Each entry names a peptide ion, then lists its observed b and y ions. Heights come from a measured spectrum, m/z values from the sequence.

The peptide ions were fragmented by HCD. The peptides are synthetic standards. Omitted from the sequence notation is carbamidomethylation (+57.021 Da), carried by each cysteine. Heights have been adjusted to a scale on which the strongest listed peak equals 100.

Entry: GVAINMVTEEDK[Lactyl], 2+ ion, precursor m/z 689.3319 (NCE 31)
(157.097,65) b2
(219.134,1) y1
(228.134,100) b3
(341.218,8) b4
(455.261,3) b5
(463.203,10) y3
(519.226,2) y8^2
(575.768,1) y9^2
(586.302,4) b6
(592.246,10) y4
(685.370,2) b7
(693.294,43) y5
(792.362,36) y6
(915.460,1) b9
(923.403,32) y7
(1037.446,66) y8
(1044.503,1) b10
(1150.530,19) y9
(1221.567,16) y10

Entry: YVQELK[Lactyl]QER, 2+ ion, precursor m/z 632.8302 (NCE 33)
(175.119,15) y1
(263.139,14) b2
(304.162,8) y2
(316.672,2) y4^2
(373.214,6) y5^2
(391.198,8) b3
(417.224,1) b6^2
(432.220,24) y3
(501.764,3) y7^2
(520.240,4) b4
(551.299,1) y8^2
(632.336,33) y4
(633.324,7) b5
(745.420,40) y5
(874.463,58) y6
(1002.521,100) y7
(1101.590,10) y8

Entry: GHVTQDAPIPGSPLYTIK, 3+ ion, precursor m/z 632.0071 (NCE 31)
(147.113,7) y1
(195.088,13) b2
(260.197,4) y2
(294.156,14) b3
(319.648,9) b6^2
(355.167,20) b7^2
(361.245,8) y3
(367.726,3) y6^2
(395.204,8) b4
(403.693,23) b8^2
(411.242,3) y7^2
(488.279,54) y9^2
(524.308,8) y4
(544.821,1) y10^2
(593.348,1) y11^2
(637.392,2) y5
(638.289,26) b6
(709.326,100) b7
(734.445,25) y6
(767.388,1) b15^2
(806.379,9) b8
(821.477,12) y7
(850.467,5) y16^2
(878.498,17) y8
(919.463,25) b9
(975.551,81) y9
(1088.635,1) y10
(1160.569,2) b12
(1185.688,4) y11

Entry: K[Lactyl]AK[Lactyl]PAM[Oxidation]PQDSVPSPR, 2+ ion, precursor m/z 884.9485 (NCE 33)
(175.119,7) y1
(272.160,17) b2
(359.204,3) y3
(456.257,37) y4
(472.277,100) b3
(491.751,5) y9^2
(555.325,5) y5
(565.269,2) y10^2
(569.329,2) b4
(640.366,3) b5
(642.357,24) y6
(649.314,11) y12^2
(749.366,12) b13^2
(749.372,12) y13^2
(757.384,6) y7
(787.402,4) b6
(885.442,64) y8
(982.495,81) y9
(1129.531,6) y10
(1200.568,7) y11
(1297.620,73) y12
(1497.725,5) b13
(1497.737,5) y13
(1568.774,2) y14

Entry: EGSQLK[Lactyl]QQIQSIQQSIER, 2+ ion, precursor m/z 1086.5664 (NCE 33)
(175.119,25) y1
(187.071,3) b2
(274.103,3) b3
(304.162,16) y2
(402.162,14) b4
(417.246,12) y3
(504.278,31) y4
(515.246,16) b5
(632.336,27) y5
(715.362,14) b6
(760.395,62) y6
(829.447,1) y13^2
(843.421,8) b7
(873.479,22) y7
(960.511,78) y8
(971.479,10) b8
(1084.563,6) b9
(1088.569,100) y9
(1201.654,73) y10
(1212.622,3) b10
(1299.654,1) b11
(1329.712,71) y11
(1457.771,81) y12
(1657.887,42) y13
(1668.855,1) b14
(1770.971,10) y14

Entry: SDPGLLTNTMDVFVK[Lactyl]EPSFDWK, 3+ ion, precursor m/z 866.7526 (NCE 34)
(147.113,57) y1
(333.192,33) y2
(470.225,26) b5
(682.320,22) y5
(779.372,100) y6
(908.415,33) y7
(1108.531,49) y8
(1207.599,41) y9
(1244.583,18) b12

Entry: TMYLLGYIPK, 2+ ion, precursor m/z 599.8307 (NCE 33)
(147.113,12) y1
(233.095,57) b2
(244.166,100) y2
(357.250,13) y3
(396.159,28) b3
(509.243,4) b4
(520.313,4) y4
(577.334,25) y5
(690.419,38) y6
(803.503,24) y7
(842.412,1) b7
(966.566,45) y8
(1097.606,1) y9

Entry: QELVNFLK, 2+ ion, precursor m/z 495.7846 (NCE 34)
(147.113,94) y1
(258.108,29) b2
(260.197,56) y2
(261.158,18) y4^2
(310.692,11) y5^2
(407.265,37) y3
(521.308,100) y4
(620.377,98) y5
(733.461,59) y6

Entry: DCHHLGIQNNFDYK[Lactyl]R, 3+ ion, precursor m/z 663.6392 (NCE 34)
(175.119,53) y1
(269.653,3) y3^2
(327.166,1) y4^2
(360.648,1) b6^2
(375.235,20) y2
(400.701,2) y5^2
(538.298,83) y3
(635.315,2) y9^2
(653.325,100) y4
(720.288,26) b6
(788.897,2) y12^2
(800.394,67) y5
(857.426,3) y13^2
(907.899,1) b14^2
(914.437,42) y6
(1028.480,48) y7
(1156.538,20) y8
(1326.644,2) y10
(1439.728,2) y11

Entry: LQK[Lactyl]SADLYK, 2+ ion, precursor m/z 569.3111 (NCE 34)
(147.113,37) y1
(242.150,41) b2
(310.176,37) y2
(423.260,26) y3
(442.266,14) b3
(448.740,8) y7^2
(512.769,6) y8^2
(538.287,10) y4
(609.324,19) y5
(696.356,72) y6
(715.362,5) b6
(828.446,5) b7
(896.472,100) y7
(1024.531,10) y8